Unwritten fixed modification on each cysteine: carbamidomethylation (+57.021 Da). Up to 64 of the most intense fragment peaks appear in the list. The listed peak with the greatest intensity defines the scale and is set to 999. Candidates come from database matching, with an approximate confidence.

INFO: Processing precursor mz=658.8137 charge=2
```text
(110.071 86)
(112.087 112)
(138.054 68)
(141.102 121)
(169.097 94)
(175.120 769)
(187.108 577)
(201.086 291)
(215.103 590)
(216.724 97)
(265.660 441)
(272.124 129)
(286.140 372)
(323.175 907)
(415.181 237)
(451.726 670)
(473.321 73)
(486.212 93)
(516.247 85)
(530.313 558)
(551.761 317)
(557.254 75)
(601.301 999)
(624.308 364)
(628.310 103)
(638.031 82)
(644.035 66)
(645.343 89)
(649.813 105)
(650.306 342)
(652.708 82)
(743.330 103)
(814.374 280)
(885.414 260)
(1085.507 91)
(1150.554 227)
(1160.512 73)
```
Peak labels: 112.087 imm. R-NH3, 175.120 y1, 187.108 a2, 201.086 internal AE, 215.103 b2, 272.124 internal AEA, 286.140 b3, 415.181 b4, 451.726 y8 2+, 486.212 b5, 516.247 y9 2+, 530.313 y4, 551.761 y10 2+, 557.254 b6, 601.301 y11 2+, 628.310 y5-NH3, 645.343 y5, 649.813 parent-H2O 2+, 650.306 parent-NH3 2+, 814.374 y7-NH3, 885.414 y8-NH3, 1085.507 y10-NH3
Putative peptide: DVAEAADDAQRR, 0.99
Modified residues: none; Chemical formula: C51H85N19O22; Calculated mass: 1315.6117 Da; Intensity explained: 71%; Protein's organism: Frankia alni; Precursor neutral mass: 1315.613 Da

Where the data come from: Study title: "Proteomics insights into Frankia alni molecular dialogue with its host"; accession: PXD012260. The sample originates from Frankia alni ACN14a. The sample: strain: ACN14a. enzyme=trypsin. The mass spectrometer was Q Exactive.